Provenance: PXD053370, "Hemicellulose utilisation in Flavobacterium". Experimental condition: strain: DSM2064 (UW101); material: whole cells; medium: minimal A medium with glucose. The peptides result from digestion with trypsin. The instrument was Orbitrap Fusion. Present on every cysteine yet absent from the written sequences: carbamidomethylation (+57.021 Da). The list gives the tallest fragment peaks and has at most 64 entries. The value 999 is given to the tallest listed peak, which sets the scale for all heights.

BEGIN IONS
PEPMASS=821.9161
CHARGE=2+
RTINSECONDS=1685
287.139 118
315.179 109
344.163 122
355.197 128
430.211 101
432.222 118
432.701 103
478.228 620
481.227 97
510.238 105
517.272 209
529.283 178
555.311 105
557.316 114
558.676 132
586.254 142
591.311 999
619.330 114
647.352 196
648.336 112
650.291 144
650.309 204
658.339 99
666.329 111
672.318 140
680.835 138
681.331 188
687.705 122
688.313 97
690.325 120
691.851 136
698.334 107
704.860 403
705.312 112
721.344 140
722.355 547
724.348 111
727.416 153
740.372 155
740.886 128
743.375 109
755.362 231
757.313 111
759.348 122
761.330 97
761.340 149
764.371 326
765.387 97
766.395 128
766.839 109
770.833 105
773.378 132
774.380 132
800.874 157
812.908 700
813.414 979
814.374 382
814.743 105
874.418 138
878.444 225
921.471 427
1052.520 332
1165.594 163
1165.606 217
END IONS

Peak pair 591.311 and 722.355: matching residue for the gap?
Observed 131.044, residue mass 131.040, matched to methionine (M).

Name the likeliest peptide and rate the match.
YADKLMVGFTAGQNK
How sure: 0.99

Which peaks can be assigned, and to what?
478.228 (b4) | 517.272 (y5) | 591.311 (b5) | 647.352 (y12(2+)) | 691.851 (b13(2+)) | 704.860 (y13(2+)) | 722.355 (b6) | 740.372 (y14(2+)) | 765.387 (y7) | 812.908 (precursor-18(2+)) | 813.414 (precursor-17(2+)) | 878.444 (b8) | 921.471 (y9) | 1052.520 (y10) | 1165.606 (y11)

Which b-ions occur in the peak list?
b4, b5, b6, b8 and b13.

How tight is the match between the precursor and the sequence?
The m/z should be 821.9165 in theory, so the error is -0.5 ppm.

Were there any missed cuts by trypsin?
No cut occurred after K4, so the count is 1.

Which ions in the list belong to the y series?
y5, y7, y9, y10, y11, y12, y13 and y14.